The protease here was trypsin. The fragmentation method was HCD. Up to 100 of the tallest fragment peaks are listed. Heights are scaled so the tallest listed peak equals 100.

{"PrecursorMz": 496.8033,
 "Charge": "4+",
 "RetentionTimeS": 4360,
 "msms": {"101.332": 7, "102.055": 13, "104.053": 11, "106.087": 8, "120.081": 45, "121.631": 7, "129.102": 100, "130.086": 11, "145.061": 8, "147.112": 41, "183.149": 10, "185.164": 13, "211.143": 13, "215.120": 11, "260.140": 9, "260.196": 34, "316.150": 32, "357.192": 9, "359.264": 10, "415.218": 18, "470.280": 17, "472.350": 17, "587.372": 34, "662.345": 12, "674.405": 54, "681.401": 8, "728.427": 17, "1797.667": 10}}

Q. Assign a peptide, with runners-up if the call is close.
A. KMPLPLKLFEISDIVIK - 99%

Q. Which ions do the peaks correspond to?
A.
- imm. E, 102.06
- imm. M, 104.05
- imm. F, 120.08
- y1-H2O, 129.10
- y1-NH3, 130.09
- y1, 147.11
- PL-CO internal, 183.15
- PL internal, 211.14
- b2, 260.14
- y2, 260.20
- ISD internal, 316.15
- b3, 357.19
- y3, 359.26
- SDIV internal, 415.22
- b4, 470.28
- y4, 472.35
- y5, 587.37
- y6, 674.41
- PLKLFE internal, 728.43

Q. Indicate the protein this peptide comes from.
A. Phenylalanine--tRNA ligase beta subunit (FARSB, Q9NSD9), residues 467 to 483.

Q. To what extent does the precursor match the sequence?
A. Referenced to the computed m/z of 496.8033, the error is -0.1 ppm.